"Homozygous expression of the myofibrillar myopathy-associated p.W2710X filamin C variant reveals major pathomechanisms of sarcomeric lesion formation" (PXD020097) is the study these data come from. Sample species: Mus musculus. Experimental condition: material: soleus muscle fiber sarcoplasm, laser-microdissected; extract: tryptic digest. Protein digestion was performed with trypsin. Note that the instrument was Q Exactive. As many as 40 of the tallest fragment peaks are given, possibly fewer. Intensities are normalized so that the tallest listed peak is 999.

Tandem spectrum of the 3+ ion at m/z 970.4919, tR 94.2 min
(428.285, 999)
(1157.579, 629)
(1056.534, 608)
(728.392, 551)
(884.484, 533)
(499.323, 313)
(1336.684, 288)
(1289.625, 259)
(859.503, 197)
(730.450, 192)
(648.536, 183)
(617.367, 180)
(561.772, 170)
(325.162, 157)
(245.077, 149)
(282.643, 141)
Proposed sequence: KIVEFLQSFDEITAMTGDGVNDAPALK
How sure: 90%
Monoisotopic mass: 2908.4528 Da
Precursor mass error: +0.4 ppm
Intensity explained: 80%
Cleavages seen: 9 of 26
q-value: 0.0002
Source protein: Sarcoplasmic/endoplasmic reticulum calcium ATPase 2 (Atp2a2, O55143)
Location: 685-711
Species: Mus musculus
Measured neutral mass: 2908.454 Da
Specificity: one end was not made by the enzyme
Order not shown by the fragments: K1-F5, Q7-E11, I12-M15, G17-D18, G19-V20, N21-D22, P24-K27
Ion assignments: y4 428.285 | y5 499.323 | y7 728.392 | y9 884.484 | y11 1056.534 | y12 1157.579 | b5 617.367 | b6 730.450 | b11 1336.684 | internal DE 245.077